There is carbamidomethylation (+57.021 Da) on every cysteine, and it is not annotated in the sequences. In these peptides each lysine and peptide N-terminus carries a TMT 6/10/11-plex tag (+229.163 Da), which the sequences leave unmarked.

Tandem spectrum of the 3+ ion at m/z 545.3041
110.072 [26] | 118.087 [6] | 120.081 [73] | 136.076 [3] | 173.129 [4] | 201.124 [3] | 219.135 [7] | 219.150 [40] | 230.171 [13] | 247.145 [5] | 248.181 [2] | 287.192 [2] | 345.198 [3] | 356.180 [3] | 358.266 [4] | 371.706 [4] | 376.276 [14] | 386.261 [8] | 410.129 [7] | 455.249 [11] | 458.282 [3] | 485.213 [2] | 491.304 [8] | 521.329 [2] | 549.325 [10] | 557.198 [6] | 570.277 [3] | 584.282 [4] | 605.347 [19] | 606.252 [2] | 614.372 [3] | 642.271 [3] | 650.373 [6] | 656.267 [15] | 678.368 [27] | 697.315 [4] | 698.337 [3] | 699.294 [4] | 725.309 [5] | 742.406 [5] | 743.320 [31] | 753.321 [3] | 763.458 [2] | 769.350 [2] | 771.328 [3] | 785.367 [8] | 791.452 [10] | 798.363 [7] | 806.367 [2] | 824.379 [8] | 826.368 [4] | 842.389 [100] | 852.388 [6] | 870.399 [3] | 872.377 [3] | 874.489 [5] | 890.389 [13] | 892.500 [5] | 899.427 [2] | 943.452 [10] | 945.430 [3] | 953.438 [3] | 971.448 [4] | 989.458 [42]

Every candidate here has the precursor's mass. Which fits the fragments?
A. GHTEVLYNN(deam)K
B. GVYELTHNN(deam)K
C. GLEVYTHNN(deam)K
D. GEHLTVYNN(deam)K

GVYELTHNN(deam)K, choice B. A count of matched b and y ions gives 4 for A, 11 for B, 8 for C and 4 for D.

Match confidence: 98%
Assignments: 376.276: y1, 491.304: y2, 605.347: y3, 742.406: y4, 371.706: y4++, 287.192: b1, 386.261: b2, 549.325: b3, 678.368: b4, 791.452: b5, 892.500: b6, 874.489: b6-H2O, 358.266: a2, 521.329: a3, 650.373: a4, 763.458: a5, 110.072: Imm-H, 136.076: Imm-Y, 230.171: intact tag